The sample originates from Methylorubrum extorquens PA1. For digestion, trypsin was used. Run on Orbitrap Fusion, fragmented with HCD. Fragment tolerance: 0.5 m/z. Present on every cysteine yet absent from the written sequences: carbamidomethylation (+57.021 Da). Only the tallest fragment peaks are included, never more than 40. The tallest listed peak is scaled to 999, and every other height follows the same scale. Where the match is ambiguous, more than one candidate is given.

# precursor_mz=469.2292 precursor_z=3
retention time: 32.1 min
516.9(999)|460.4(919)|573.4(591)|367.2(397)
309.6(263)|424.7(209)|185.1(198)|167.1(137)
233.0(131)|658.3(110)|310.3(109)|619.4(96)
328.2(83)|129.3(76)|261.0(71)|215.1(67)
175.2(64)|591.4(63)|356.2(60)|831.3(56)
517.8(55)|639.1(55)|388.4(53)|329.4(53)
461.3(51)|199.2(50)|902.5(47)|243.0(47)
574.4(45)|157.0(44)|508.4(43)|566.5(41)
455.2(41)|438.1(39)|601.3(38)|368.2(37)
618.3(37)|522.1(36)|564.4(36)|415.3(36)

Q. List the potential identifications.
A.
1. EMILADDTEGRR | 99%

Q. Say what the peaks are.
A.
y1 175.2
a2 233.0
b2-H2O 243.0
b2 261.0
y5++ 309.6
b6-H2O++ 328.2
b3-H2O 356.2
y6++ 367.2
y3 388.4
y7++ 424.7
y8++ 460.4
y9++ 516.9
y10++ 573.4
y5-NH3 601.3
y5 618.3
y11++ 639.1
y7-NH3 831.3

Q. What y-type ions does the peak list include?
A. y1, y3, y5, y6, y7, y8, y9, y10 and y11.

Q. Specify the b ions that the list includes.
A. b2.

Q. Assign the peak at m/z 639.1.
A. Ion y11++ is the peak at m/z 639.1: the last 11 residues (MILADDTEGRR), charge 2+.

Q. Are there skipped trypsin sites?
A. 1 left uncut: after R11.